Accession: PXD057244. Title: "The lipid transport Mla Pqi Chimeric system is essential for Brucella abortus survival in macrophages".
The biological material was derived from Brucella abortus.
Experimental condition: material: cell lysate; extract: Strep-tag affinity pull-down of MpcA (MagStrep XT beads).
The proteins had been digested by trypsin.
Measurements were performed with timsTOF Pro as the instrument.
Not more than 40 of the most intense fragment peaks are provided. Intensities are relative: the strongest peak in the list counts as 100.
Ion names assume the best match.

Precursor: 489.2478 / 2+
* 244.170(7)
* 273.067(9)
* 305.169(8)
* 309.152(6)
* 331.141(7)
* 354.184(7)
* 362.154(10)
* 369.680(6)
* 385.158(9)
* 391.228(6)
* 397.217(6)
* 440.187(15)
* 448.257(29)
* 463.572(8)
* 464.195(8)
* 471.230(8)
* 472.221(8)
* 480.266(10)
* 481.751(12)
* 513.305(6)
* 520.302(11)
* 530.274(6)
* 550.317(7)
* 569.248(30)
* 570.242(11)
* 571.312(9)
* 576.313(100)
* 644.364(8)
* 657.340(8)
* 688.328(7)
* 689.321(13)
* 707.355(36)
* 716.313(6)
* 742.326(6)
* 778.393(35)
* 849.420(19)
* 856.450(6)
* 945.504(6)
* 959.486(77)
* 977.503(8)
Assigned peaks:
244.17 y2
331.14 internal AAMG
354.18 y7²⁺
385.16 b4-NH3
391.23 y3
448.26 y4
569.25 b7-H2O
570.24 b7-NH3
576.31 y6
707.36 y7
716.31 b8-H2O
778.39 y8
849.42 y9
Putative peptide: QAAMGAGFPK (confident, 99%)
Taxon: Brucella abortus